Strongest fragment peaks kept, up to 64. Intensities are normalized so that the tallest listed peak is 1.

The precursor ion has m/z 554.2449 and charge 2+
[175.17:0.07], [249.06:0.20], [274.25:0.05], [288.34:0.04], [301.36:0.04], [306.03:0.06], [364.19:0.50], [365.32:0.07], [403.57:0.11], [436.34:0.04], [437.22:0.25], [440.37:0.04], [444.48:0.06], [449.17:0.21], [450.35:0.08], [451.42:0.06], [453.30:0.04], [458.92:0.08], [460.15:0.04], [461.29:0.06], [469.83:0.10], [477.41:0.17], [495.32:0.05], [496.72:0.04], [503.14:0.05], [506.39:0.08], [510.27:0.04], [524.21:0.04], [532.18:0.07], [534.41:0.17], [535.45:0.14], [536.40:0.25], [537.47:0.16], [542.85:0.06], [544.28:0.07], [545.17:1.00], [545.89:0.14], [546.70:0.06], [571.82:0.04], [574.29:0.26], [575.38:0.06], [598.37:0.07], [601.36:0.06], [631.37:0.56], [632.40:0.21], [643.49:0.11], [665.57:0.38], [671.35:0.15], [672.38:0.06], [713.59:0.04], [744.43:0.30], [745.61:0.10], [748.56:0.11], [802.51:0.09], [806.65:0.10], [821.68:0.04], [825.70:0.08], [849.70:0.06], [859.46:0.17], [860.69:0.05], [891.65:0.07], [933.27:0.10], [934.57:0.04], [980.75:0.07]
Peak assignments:
m/z 175.17: y1
m/z 437.22: y3
m/z 574.29: y4
m/z 631.37: y5
m/z 744.43: y6
m/z 859.46: y7
m/z 249.06: b2
m/z 364.19: b3
m/z 477.41: b4
m/z 534.41: b5
m/z 671.35: b6
m/z 802.51: b7
m/z 545.17: parent-H2O²⁺
m/z 365.32: b3 M+1
m/z 575.38: y4 M+1
m/z 632.40: y5 M+1
m/z 672.38: b6 M+1
m/z 745.61: y6 M+1
Suggested sequence: (-17.03)-QHDLGHMMR (0.99)
Modifications: ammonia loss on the N-terminus; Chemical formula: C45H70N16O13S2; Theoretical neutral mass: 1106.4750 Da; Precursor mass error: +0.3 ppm; Matched intensity: 53%; Bonds covered: 7 of 8; Species: Mus musculus; Order not fixed by the main ion series: Q1-H2

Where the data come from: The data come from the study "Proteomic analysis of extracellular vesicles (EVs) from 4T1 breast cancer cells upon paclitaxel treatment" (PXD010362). Sample organism: Mus musculus. The sample: strain: 4T1; material: extracellular vesicles; treatment: vehicle (cremophor); time: 72 h; medium: EV-depleted medium with 5% FBS. Tandem mass spectra were obtained on LTQ Orbitrap Elite. Expect fragment mass errors of up to 0.5 m/z.